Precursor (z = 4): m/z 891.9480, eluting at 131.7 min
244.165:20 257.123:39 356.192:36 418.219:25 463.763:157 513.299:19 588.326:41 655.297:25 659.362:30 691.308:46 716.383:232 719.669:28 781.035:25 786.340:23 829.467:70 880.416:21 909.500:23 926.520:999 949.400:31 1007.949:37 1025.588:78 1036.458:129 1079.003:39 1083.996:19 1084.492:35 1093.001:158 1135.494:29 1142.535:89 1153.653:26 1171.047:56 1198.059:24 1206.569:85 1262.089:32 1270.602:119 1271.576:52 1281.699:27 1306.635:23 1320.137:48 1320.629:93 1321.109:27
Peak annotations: 257.123 -> internal GAQ, 356.192 -> internal VGAQ, 418.219 -> y3, 463.763 -> y9++, 513.299 -> y10++, 588.326 -> y5, 655.297 -> b7, 659.362 -> y6, 691.308 -> b20+++, 716.383 -> y7, 781.035 -> b23+++, 786.340 -> b8, 829.467 -> y8, 880.416 -> b26+++, 909.500 -> y9-NH3, 926.520 -> y9, 949.400 -> b9, 1007.949 -> b19++, 1025.588 -> y10, 1036.458 -> b20++, 1083.996 -> b21-H2O++, 1084.492 -> b21-NH3++, 1093.001 -> b21++, 1135.494 -> b11, 1142.535 -> b22++, 1153.653 -> y11, 1171.047 -> b23++, 1198.059 -> b24-NH3++, 1206.569 -> b24++, 1262.089 -> b25-NH3++, 1270.602 -> b25++, 1281.699 -> y13, 1320.137 -> b26++, 1320.629 -> b26++ 13C
Peptide candidates:
1. GKGGSMHMYSVKNNFFGGN(deam)GIVGAQVPIGAGLGWR - 0.55
2. GKGGSMHMYSVKN(deam)NFFGGNGIVGAQVPIGAGLGWR - 0.15
3. GKGGSMHMYSVKNN(deam)FFGGNGIVGAQVPIGAGLGWR - 0.15
Measured neutral mass: 3563.763 Da

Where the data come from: Organisms in this study: Leishmania tarentolae and Trypanosoma cruzi cruzi. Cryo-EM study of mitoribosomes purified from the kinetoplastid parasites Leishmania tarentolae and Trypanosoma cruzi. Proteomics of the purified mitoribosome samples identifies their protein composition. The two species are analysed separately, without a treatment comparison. Protease used: trypsin. The spectra were recorded on Q Exactive.